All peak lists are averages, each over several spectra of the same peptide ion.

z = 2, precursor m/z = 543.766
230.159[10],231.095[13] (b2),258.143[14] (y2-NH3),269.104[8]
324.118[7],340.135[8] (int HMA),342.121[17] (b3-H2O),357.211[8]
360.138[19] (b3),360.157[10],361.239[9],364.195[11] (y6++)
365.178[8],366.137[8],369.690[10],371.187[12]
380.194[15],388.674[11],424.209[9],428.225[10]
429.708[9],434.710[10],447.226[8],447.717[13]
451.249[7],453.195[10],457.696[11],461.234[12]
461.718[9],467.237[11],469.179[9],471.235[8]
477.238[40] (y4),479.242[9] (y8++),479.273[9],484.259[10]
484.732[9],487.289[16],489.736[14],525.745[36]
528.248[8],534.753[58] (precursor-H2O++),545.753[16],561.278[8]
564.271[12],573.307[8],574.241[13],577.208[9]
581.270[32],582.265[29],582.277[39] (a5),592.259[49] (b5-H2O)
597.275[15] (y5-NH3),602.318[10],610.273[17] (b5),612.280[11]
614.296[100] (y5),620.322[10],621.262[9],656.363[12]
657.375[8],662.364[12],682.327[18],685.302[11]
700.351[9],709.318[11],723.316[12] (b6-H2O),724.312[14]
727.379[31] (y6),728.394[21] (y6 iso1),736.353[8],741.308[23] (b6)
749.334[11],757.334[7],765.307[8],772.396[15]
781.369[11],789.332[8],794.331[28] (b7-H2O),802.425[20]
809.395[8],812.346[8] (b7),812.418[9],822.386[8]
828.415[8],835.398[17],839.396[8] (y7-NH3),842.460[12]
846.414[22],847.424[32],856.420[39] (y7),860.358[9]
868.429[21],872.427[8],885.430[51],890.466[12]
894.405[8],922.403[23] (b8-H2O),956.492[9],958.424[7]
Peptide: ETELHMAQK 99%
Formula: C45H75N13O16S
Calculated mass: 1085.5175 Da
Matched intensity: 39%
Bonds covered: 7 of 8
Residues whose order the peaks leave open: Q8-K9

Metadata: The sample was sourced from Zea mays. The technique used to fragment the peptides was CID.